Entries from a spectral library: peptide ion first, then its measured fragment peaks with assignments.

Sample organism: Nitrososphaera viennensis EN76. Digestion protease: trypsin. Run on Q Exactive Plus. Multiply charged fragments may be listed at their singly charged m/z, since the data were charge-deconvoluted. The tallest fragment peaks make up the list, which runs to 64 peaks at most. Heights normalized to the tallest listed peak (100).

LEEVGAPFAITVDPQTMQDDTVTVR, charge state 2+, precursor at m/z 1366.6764
214.004 2
217.133 2
223.075 4
226.307 1
228.133 2 int(VGA)
243.134 5 b(2)
258.111 2
316.166 16 int(APF)
339.164 3
353.696 2
372.176 4 b(3)
375.232 4 y(3)
401.256 2
426.951 2
429.250 11 int(PFAI)
444.223 2
452.248 2
459.341 2
500.229 2
571.307 3 a(6)
575.352 5 y(5)
587.450 2
599.305 2 b(6)
690.373 4 y(6)
729.627 2
744.395 6
800.675 2
933.465 2 y(8)
1027.536 2 b(10)
1042.453 2
1067.537 4 y(19)^2
1097.213 2
1268.657 2
1390.665 100 y(12)
1505.684 21 y(13)
1506.717 17
1604.745 12 y(14)
1705.803 35 y(15)
1706.839 21
1818.892 9 y(16)
1819.872 10
1889.911 3 y(17)
1919.962 7
1978.944 3
2134.068 47 y(19)
2136.045 9
2263.143 3
P(correct): 99%

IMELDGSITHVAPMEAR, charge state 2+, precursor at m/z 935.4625
129.102 2
169.134 13
175.119 16 y(1)
197.128 2 int(IT-H2O)
215.140 1 int(IT)
217.137 31 a(2)
223.186 2
223.206 1
245.132 28 b(2)
246.156 27 y(2)
261.090 8 int(ME)
340.149 2 int(ELD-H2O)
358.163 2 int(ELD)
373.169 1 int(LDGS)
374.175 34 b(3)
459.261 2 a(4)
487.261 2 b(4)
489.202 9 int(MELD)
493.001 1
506.246 2
569.289 1
595.319 3
597.291 2
602.281 6 b(5)
603.291 70 y(5)
615.237 1
633.249 1
657.308 1 y(6)-NH3
666.355 2
674.328 86 y(6)
692.335 3 y(13)^2
701.314 1
710.332 2
728.328 8 b(7)-H2O
746.337 2 b(7)
748.877 8 y(14)^2
773.397 39 y(7)
823.418 2
878.920 8 y(16)^2
910.457 42 y(8)
926.469 2
926.961 3
942.458 2 b(9)-H2O
952.481 2
1011.505 73 y(9)
1069.540 2 a(10)
1079.516 9 b(10)-H2O
1083.477 1
1097.523 18 b(10)
1124.589 15 y(10)
1168.607 3 a(11)
1196.596 28 b(11)
1211.623 7 y(11)
1267.641 60 b(12)
1383.669 29 y(13)
1392.429 1
1496.757 11 y(14)
1624.777 16 b(15)
1763.216 1
1869.917 100 precursor
P(correct): 99%

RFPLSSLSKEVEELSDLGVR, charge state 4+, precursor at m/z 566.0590
167.494 5
175.119 13 y(1)
201.123 15 int(LS)
216.135 6 int(SK)
223.180 11
304.177 30 b(2)
331.209 78 y(3)
444.292 64 y(4)
482.068 6
514.312 7 b(4)
559.317 43 y(5)
564.317 6 b(10)-H2O^2
646.352 100 y(6)
663.112 6
688.372 16 b(6)
705.365 7
751.880 7
759.437 7 y(7)
801.458 27 b(7)
888.502 9 b(8)
1070.131 6
1294.150 7
P(correct): 99%